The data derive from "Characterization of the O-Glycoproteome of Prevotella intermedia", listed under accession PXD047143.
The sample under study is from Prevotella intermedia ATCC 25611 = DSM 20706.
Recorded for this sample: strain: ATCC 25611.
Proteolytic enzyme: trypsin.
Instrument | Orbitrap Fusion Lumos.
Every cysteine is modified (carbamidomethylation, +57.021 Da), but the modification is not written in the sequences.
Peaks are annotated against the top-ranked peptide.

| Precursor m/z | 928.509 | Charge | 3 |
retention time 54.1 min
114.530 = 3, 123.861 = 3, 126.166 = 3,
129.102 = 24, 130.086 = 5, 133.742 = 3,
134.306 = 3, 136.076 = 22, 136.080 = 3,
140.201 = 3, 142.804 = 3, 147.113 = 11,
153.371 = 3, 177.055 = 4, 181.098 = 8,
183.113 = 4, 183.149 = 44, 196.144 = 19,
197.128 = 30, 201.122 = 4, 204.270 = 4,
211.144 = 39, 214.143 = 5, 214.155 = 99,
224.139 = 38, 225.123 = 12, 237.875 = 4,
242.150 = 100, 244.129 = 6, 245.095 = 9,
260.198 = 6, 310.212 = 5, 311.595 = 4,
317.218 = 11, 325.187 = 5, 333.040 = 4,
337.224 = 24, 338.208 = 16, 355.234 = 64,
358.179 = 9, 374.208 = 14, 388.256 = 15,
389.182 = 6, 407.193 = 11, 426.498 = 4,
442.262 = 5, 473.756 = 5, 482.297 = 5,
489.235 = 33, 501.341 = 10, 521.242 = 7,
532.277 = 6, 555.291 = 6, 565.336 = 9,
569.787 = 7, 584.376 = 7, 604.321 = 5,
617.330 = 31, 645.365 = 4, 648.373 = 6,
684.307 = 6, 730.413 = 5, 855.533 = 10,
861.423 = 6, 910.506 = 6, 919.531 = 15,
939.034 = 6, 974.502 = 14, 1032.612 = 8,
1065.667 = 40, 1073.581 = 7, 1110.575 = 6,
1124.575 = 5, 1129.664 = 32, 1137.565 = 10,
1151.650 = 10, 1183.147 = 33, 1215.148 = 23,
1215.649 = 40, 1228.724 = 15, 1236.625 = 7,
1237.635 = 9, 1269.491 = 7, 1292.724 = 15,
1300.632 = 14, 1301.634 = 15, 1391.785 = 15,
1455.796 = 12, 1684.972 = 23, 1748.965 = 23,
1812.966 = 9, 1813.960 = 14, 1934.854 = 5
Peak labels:
y(1) 147.113
y(2) 260.198
y(3) 317.218
y(4) 388.256
y(5) 501.341
y(6) 648.373
y(9) 919.531
y(10) 1032.612
y(11) 1129.664
y(11)^2 565.336
y(12) 1292.724
y(13) 1455.796
y(16) 1812.966
y(21)^2 1215.148
b(2) 242.150
b(3) 355.234
b(10) 1215.649
y(1)-18 129.102
y(1)-17 130.086
y(6)-64 584.376
y(9)-64 855.533
y(11)-64 1065.667
y(12)-64 1228.724
y(16)-64 1748.965
y(21)-64^2 1183.147
b(2)-18 224.139
b(2)-17 225.123
b(3)-18 337.224
b(3)-17 338.208
b(10)-64 1151.650
a(2) 214.155
internal-IS-18 183.113
internal-IP-28 183.149
internal-IS 201.122
internal-IP 211.144
internal-DK 244.129
internal-PM[+15.9949] 245.095
internal-PM[+15.9949]I 358.179
internal-PIY 374.208
internal-YDK 407.193
internal-PISAL 482.297
internal-PIYD 489.235
internal-PM[+15.9949]IY 521.242
internal-PIYDK 617.330
internal-PM[+15.9949]IYY 684.307
immonium Y 136.076
y(16) M+1 1813.960
Proposed peptide: QLIPIYDKPM[+15.9949]IYYPISALM[+15.9949]LAGIK
Reliability: tentative, 50%
Other possibilities: QLIPIYDKPM[+15.9949]IYYPISALM[+15.9949]IAGIK, tentative, 50%
Measured neutral mass: 2782.505 Da